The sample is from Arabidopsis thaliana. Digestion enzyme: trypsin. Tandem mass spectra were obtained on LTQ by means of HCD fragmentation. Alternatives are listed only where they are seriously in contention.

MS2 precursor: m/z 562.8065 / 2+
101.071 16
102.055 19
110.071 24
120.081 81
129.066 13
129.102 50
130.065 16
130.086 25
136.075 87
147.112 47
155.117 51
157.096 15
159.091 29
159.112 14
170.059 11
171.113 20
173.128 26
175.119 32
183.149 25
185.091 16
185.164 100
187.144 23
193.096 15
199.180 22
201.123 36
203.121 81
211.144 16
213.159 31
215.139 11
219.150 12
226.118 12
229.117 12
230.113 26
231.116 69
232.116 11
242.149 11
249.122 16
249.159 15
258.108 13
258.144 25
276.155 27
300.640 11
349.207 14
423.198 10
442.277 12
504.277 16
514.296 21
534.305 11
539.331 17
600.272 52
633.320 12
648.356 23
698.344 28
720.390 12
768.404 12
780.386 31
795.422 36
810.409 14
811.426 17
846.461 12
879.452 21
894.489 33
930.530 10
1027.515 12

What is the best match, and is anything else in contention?
VMVFGEITTK (99%)

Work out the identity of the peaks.
imm E: 102.055
imm F: 120.081
y1-H2O: 129.102
y1-NH3: 130.086
y1: 147.112
a2: 203.121
b2: 231.116
y3: 349.207
y6: 648.356
y7: 795.422
y8: 894.489

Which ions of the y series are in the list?
y1, y3, y6, y7 and y8.

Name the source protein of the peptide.
S-adenosylmethionine synthase 4 (METK4, Q9LUT2), residues 51 to 60; number of other genes with the same peptide: 4.

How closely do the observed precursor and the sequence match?
Computed m/z 562.8046, giving +3.3 ppm error.